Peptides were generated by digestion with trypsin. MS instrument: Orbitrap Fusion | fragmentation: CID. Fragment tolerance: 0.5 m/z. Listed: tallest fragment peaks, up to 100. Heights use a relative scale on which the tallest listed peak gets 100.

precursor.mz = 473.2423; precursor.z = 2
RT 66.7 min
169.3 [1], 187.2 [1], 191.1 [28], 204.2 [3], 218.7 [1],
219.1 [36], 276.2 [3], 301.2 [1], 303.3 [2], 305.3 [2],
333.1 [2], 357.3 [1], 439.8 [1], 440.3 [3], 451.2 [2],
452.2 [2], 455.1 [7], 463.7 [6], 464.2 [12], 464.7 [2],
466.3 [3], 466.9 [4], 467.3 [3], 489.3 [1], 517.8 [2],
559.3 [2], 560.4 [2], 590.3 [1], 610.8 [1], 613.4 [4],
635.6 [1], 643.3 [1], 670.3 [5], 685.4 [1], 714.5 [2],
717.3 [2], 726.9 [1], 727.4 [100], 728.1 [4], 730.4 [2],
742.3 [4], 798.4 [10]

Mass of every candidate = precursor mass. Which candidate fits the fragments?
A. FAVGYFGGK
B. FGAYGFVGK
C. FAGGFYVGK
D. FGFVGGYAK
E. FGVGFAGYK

C = FAGGFYVGK. Matched b and y ions per candidate: 6 for A, 7 for B, 12 for C, 3 for D and 1 for E.

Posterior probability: 99%
Assigned peaks: 204.2 y2, 303.3 y3, 466.3 y4, 613.4 y5, 670.3 y6, 727.4 y7, 798.4 y8, 219.1 b2, 276.2 b3, 333.1 b4, 742.3 b7, 191.1 a2, 464.2 precursor-H2O^2